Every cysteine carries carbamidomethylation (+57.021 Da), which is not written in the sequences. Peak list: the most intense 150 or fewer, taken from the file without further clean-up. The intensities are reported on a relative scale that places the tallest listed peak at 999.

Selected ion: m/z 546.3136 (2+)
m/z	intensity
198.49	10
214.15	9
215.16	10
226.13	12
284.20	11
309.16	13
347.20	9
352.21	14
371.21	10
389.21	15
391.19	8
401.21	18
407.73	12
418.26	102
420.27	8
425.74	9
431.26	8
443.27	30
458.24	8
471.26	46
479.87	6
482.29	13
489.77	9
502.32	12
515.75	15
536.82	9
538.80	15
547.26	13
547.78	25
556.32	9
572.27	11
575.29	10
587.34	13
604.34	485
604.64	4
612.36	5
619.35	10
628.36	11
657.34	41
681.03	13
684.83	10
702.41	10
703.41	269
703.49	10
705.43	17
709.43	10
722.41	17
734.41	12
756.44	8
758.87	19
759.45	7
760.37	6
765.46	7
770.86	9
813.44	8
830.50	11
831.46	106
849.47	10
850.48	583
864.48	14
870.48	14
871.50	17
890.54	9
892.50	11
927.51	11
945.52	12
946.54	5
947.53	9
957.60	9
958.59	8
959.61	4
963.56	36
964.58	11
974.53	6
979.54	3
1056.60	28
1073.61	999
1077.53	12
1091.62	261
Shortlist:
* QIFVWK[+86.0368]GK: 90%
Modifications: hydroxyisobutyrylation on K6; Molecular formula: C54H82N12O12; Monoisotopic mass: 1090.6175 Da; Mass error: -4.5 ppm; Backbone bonds with an ion: 6 of 7; Protein: Scinderin (Scin, Q60604); Location: 292-299; Protein's organism: Mus musculus; Precursor neutral mass: 1090.613 Da; Order not fixed by the main ion series: K6-G7
Ions assigned: {"850.48": "y6", "604.34": "y4", "703.41": "y5", "1091.62": "p", "418.26": "y3", "471.26": "b4-NH3", "657.34": "b5-NH3", "963.56": "y7", "401.21": "int(WK[+86.0368])", "389.21": "b3", "352.21": "y5++", "870.48": "b6-H2O", "482.29": "y7++", "945.52": "b7", "927.51": "b7-H2O", "371.21": "b3-H2O", "425.74": "y6++", "214.15": "a2", "458.24": "int(WK[+86.0368]G)", "946.54": "y7-NH3"}

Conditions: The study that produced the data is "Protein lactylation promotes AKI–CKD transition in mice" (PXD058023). The sample was obtained from Mus musculus. Experimental condition: material: kidney. Enzyme: trypsin. Spectra were acquired on timsTOF Pro. Peaks come from MaxQuant's processed lists, in which most multiply charged fragments are given as 1+.